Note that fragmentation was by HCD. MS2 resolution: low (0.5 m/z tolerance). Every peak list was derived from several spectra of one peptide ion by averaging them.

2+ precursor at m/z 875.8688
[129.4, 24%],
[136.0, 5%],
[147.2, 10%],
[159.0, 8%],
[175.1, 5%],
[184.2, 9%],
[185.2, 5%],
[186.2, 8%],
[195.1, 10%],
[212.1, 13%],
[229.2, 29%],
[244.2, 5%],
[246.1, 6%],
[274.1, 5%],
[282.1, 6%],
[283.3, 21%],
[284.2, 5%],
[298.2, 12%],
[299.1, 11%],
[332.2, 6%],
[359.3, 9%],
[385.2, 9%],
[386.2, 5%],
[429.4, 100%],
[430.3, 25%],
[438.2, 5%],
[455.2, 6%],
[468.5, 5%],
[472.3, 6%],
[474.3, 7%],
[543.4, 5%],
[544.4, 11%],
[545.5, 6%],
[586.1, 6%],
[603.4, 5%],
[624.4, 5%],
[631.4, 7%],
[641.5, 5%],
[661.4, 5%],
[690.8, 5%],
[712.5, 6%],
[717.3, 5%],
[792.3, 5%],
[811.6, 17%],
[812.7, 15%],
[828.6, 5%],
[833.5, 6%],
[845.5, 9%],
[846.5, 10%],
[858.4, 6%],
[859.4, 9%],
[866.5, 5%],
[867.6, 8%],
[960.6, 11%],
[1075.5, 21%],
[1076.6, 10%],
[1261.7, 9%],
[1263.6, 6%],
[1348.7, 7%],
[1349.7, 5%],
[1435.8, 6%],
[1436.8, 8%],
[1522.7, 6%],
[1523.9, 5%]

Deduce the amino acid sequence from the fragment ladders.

The precursor m/z of 875.8688 at charge 2+ translates to a neutral mass of 1749.723 Da.

y ions in order from the C-terminus, measured from water plus a proton (19.018):
y1 147.2: +128.2 = K/Q
y3 332.2: +185.0 = a gap that fits A + N, or G + K/Q (order open)
y4 429.4: +97.2 = P
y5 544.4: +115.0 = D
y7 845.5: +301.1 = a gap that fits D + W (order open)
y8 960.6: +115.1 = D
y10 1261.7: +301.1 = a gap that fits D + W (order open)
y11 1348.7: +87.0 = S
y12 1435.8: +87.1 = S
y13 1522.7: +86.9 = S
How far from the last y ion to MH+? 228.0 = a gap that fits D + L/I, or E + V, or M + P, or N + N (order open)

What the steps support is [228.0]SSS[301.1]D[301.1]DP[185.0](K/Q); they leave the rest open.

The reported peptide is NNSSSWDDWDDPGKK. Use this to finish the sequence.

Gap 228.0 -> NN (228.086)
Gap 301.1 -> WD (301.106)
Gap 301.1 -> WD (301.106)
Gap 185.0 -> GK (185.116)
Peptide mass: 1749.723 Da (calculated).

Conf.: 99%
Fragment annotation:
* 147.2 = y1+
* 159.0 = immonium W
* 212.1 = b2-NH3+
* 229.2 = b2+
* 298.2 = b3-H2O+
* 332.2 = y3+
* 385.2 = b4-H2O+
* 429.4 = y4+
* 430.3 = y4+ isotope
* 472.3 = b5-H2O+
* 544.4 = y5+
* 631.4 = y10++
* 641.5 = y6-H2O+
* 845.5 = y7+
* 960.6 = y8+
* 1075.5 = y9+ or b9-NH3+
* 1261.7 = y10+
* 1348.7 = y11+
* 1349.7 = y11+ isotope
* 1435.8 = y12+
* 1522.7 = y13+
* 1523.9 = y13+ isotope